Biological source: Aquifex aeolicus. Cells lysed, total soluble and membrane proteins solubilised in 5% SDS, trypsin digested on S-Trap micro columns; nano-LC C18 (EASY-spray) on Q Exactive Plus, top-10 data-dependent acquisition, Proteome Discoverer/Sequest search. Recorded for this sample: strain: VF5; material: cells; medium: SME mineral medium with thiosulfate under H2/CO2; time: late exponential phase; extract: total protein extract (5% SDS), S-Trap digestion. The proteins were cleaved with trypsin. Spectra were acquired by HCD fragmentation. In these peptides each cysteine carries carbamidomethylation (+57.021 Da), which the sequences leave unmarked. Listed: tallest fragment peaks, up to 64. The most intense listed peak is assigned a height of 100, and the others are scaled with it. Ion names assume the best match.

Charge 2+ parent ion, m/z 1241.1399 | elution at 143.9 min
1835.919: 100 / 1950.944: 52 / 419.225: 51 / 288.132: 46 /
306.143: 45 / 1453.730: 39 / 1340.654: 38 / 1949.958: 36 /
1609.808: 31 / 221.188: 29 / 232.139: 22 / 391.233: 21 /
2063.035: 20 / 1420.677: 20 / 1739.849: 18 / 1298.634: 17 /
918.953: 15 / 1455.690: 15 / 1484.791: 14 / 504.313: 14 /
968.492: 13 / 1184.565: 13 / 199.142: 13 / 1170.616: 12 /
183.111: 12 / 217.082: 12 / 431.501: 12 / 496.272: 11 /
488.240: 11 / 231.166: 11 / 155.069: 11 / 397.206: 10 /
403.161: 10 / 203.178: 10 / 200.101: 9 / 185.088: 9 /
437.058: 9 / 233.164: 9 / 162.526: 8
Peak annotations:
  232.139 y2 +GR
  968.492 y8
  1184.565 y10 +SE
  1340.654 y12 +VG
  1453.730 y13 +L
  1835.919 y17
  1949.958 y18 +N
  2063.035 y19 +I
  306.143 b3 +GTF
  419.225 b4 +I
  288.132 b3-H2O
  391.233 a4
  217.082 int. SE
  496.272 int. PEGVL
First choice: GTFIINPEGVLVGSEVNFYNVGR
Chance of being right: 90%
PTMs: none | Theoretical neutral mass: 2480.2700 Da | Error: -1.9 ppm | Bond coverage: 9 of 22 | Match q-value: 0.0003